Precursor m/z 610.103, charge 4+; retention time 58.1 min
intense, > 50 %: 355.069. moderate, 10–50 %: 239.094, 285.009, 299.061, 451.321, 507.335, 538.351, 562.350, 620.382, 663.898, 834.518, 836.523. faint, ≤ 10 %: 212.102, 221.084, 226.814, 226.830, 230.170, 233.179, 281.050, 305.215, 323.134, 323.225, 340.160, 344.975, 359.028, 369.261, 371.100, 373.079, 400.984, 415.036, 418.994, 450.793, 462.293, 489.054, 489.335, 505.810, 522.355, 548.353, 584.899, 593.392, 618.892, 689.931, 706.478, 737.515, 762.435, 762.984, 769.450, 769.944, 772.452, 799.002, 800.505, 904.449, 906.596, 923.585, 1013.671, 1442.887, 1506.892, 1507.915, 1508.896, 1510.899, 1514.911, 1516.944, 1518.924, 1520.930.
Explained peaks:
| m/z | ion |
|---|---|
| 451.321 | y1 +K(tmtpro) |
| 538.351 | y2 +S |
| 772.452 | y4 +YA |
| 737.515 | b1 +(tmtpro)-K(tmtpro) |
| 369.261 | b1^2 |
| 450.793 | b2^2 +Y |
| 1013.671 | b3 +L |
| 507.335 | b3^2 |
| 620.382 | b5^2 +PE |
| 663.898 | b6^2 +S |
| 769.450 | b8^2 +PN |
| 305.215 | whole tag |
Peptide call: (tmtpro)-K(tmtpro)YLPESPNQYASK(tmtpro)
Probability correct: 99%
Formula: C93[13C]21H180N20[15N]6O31; Monoisotopic mass: 2436.3834 Da; Share of listed intensity explained: 20%; Order not shown by the fragments: P4-E5, P7-N8, Y10-A11
Apparently also in the isolation window: (tmtpro)-K(tmtpro)ADSLIAAK(tmtpro), charge 3, m/z 610.39; its peaks: y2 522.355, y3 593.392, y4 706.478, y6 906.596, b3 923.585

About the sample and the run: The protease here was trypsin. The instrument in this experiment was Orbitrap Fusion Lumos.